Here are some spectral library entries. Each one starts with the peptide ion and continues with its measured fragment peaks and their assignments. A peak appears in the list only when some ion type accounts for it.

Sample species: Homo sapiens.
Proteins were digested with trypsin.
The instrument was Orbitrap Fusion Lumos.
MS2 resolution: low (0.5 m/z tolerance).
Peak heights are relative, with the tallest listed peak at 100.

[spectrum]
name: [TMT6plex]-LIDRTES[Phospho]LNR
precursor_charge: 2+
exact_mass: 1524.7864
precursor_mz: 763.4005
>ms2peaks
343.6(11) = b1
402.6(6) = y3
429.6(8) = y7-H3PO4²⁺
456.6(9) = b2
471.7(35) = y4-H3PO4
479.6(5) = b6²⁺
569.7(9) = y4
571.8(100) = b3
754.6(8) = p-H2O²⁺
857.8(35) = y7-H3PO4
939.7(12) = b6-H2O
955.6(19) = y7
957.8(41) = b6
1026.7(8) = b7-H3PO4
1140.0(4) = b8-H3PO4
1254.0(17) = b9-H3PO4
1351.9(3) = b9
Estimated probability: 0.85
Other contenders: [TMT6plex]-LIDRT[Phospho]ESLNR (prob. 0.15)

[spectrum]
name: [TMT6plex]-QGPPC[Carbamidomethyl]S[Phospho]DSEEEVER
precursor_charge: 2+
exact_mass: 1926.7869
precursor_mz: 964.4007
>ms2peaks
330.2(9) = a1
358.3(33) = b1
403.4(10) = y3
415.3(31) = b2
512.5(7) = b3
661.3(22) = y5
769.4(12) = b5
790.3(3) = y6
859.5(16) = y7-H2O
877.4(100) = y7
936.4(16) = b6
953.5(54) = b7-H3PO4
955.7(24) = p-H2O²⁺
992.4(21) = y8
1040.6(3) = b8-H3PO4
1051.4(18) = b7
1061.6(8) = y9-H3PO4
1169.5(11) = b9-H3PO4
1298.6(12) = b10-H3PO4
1415.6(22) = y12-H3PO4
1427.6(12) = b11-H3PO4
1472.6(30) = y13-H3PO4
1513.4(13) = y12
1526.6(4) = b12-H3PO4
1655.9(11) = b13-H3PO4
Estimated probability: 0.99